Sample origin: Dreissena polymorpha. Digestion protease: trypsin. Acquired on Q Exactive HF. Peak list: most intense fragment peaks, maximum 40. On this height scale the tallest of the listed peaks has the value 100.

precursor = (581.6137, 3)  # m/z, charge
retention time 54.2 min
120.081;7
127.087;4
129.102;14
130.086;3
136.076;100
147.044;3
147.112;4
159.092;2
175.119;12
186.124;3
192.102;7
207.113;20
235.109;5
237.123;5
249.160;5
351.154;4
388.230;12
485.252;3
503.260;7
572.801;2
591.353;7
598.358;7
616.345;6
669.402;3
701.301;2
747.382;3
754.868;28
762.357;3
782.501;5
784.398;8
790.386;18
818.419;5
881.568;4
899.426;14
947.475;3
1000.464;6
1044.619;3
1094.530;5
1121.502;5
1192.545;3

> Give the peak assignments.
175.119 is y(1) +R, 388.230 is y(3) +NV, 503.260 is y(4) +D, 616.345 is y(5) +I, 747.382 is y(6) +M, 818.419 is y(7) +A, 1094.530 is y(9) +FE, 754.868 is y(13) 2+, 790.386 is y(14) 2+ +A, 235.109 is b(2) +YA, 485.252 is y(4)-H2O, 207.113 is a(2), 120.081 is Imm-F, 136.076 is Imm-Y

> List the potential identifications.
YAGNSRFEAMIDNVR
P(correct): 0.99